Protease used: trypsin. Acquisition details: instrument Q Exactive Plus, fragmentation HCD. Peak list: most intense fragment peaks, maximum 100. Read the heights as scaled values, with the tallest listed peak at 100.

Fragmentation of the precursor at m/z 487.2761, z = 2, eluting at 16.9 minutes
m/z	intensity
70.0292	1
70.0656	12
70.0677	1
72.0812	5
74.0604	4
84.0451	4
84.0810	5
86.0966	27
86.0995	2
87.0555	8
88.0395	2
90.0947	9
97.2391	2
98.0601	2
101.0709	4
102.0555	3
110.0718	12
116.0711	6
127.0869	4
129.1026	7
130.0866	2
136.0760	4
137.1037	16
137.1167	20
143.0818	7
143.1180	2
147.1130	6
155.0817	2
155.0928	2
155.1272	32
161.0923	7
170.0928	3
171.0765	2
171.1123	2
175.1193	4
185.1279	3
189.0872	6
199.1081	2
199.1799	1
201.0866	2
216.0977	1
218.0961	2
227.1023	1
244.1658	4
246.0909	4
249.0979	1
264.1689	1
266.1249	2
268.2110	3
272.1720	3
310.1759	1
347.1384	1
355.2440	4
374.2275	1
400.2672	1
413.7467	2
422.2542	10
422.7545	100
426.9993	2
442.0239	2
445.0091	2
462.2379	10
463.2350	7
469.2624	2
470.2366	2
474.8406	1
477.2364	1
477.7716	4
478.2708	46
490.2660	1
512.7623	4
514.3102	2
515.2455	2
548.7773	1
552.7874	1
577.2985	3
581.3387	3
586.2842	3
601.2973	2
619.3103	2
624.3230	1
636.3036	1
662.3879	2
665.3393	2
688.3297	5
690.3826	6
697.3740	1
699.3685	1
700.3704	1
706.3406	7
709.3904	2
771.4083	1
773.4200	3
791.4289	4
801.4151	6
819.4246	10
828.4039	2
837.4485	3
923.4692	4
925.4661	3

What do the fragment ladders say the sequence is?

Precursor at m/z 487.2761 and 2+, hence neutral mass 972.538 Da.

y series, C-terminal residue first, counted from water plus a proton (19.018):
y1 155.1272: +136.1094 = K(+8.01)
y2 268.2110: +113.0838 = L/I
y3 355.2440: +87.0330 = S
y5 581.3387: +226.0947 = a gap that could be E + P
Final y -> MH+: 392.21 = an unresolved gap

b series, read from the N-terminus, starting from a proton (1.007):
b2 227.1023: +226.0950 = a gap that could be E + P
b 490.2660: +263.1637 = an unresolved gap
b 619.3103: +129.0443 = E
b 706.3406: +87.0303 = S
b 819.4246: +113.0840 = L/I
Interval from the last b ion to the full peptide (MH+ less H2O): 136.11 = K(+8.01)

The complement of y 581.3387 lies 166.11 from b 227.1023: R(+10.01)
The complement of y 581.3387 lies 97.05 from b 490.2660: P

Result: [gap 226.0950]R[Label:13C(6)15N(4)]PESLK[Label:13C(6)15N(2)], incomplete where a mass is shown. L stands for leucine or isoleucine, which have the same mass.

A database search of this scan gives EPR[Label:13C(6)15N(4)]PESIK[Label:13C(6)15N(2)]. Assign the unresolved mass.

- EP: calculated 226.095, observed 226.0950
Its calculated mass is 972.536 Da, and the precursor gives 972.538.

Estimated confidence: 99%
Ions assigned: y1+ = 155.1272, y2+ = 268.2110, y3+ = 355.2440, y5+ = 581.3387, y6++ = 374.2275, y7++ = 422.7545, b2+ = 227.1023, b4+ = 490.2660, b5+ = 619.3103, b6+ = 706.3406, b7+ = 819.4246, y1-H2O+ = 137.1167, y7-H2O++ = 413.7467, b5-H2O+ = 601.2973, b6-H2O+ = 688.3297, b7-H2O+ = 801.4151, a1+ = 102.0555, a2+ = 199.1081, a7+ = 791.4289, p-H2O++ = 478.2708, int PR[Label:13C(6)15N(4)] = 264.1689, int PR[Label:13C(6)15N(4)]PES = 577.2985, int PR[Label:13C(6)15N(4)]PESI = 690.3826, P immonium = 70.0656, E-H2O immonium = 84.0451, L/I immonium = 86.0966